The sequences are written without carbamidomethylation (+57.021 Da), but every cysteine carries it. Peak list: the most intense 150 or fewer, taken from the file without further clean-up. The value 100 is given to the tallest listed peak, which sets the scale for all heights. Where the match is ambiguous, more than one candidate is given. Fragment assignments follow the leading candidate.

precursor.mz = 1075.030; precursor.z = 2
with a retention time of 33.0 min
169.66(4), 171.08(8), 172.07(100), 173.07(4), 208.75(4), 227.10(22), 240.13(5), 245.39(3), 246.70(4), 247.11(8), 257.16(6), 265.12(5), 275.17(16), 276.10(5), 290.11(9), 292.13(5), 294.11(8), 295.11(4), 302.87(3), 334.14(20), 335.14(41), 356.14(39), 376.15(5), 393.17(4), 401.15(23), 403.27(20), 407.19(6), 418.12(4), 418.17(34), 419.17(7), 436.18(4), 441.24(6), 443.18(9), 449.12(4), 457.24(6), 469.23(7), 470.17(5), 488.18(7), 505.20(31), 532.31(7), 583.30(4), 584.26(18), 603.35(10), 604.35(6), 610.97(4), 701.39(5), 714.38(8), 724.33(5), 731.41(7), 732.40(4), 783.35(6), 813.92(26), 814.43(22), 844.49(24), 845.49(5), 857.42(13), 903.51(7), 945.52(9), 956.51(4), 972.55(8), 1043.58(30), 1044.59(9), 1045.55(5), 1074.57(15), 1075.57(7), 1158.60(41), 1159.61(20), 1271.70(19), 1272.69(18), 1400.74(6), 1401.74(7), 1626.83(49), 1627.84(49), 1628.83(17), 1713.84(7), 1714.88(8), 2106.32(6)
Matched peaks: b1 at 172.07, b1 iso1 at 173.07, int(PE) at 227.10, int(YT-H2O) at 247.11, y2-H2O at 257.16, int(YT) at 265.12, y2 at 275.17, b2 at 335.14, int(PEE) at 356.14, y3 at 403.27, b3-H2O at 418.17, b3 at 436.18, int(AQLQ) at 441.24, int(SPEE) at 443.18, int(QAEK) at 457.24, int(PEEI) at 469.23, b4-H2O at 505.20, y4 at 532.31, int(PEEID) at 584.26, y5 at 603.35, y5 iso1 at 604.35, y6-NH3 at 714.38, y6 at 731.41, y14(2+) at 813.92, y14(2+) iso1 at 814.43, y7 at 844.49, y7 iso1 at 845.49, y8 at 972.55, y9 at 1043.58, y9 iso1 at 1044.59, y10 at 1158.60, y10 iso1 at 1159.61, y11 at 1271.70, y12 at 1400.74, y12 iso1 at 1401.74, y14 at 1626.83, y14 iso1 at 1627.84, y14 iso2 at 1628.83, y15 at 1713.84
Sequence: [Carbamyl]-QYTSPEEIDAQLQAEKQK (90%)
Mods: carbamylation on the N-terminus
Calculated monoisotopic mass: 2148.0335 Da
Matched intensity: 74%
Protein match: 28 kDa heat- and acid-stable phosphoprotein (PDAP1, Q13442)

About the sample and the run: Organism: Homo sapiens. Conditions of this sample: material: lung tissue; clinical group: lung squamous cell carcinoma tumor; method: label-free LC-MS/MS, Q Exactive, basic reversed-phase fractionation; fraction: bRPLC fraction 04. For digestion, trypsin was used. Peptides were fragmented with HCD.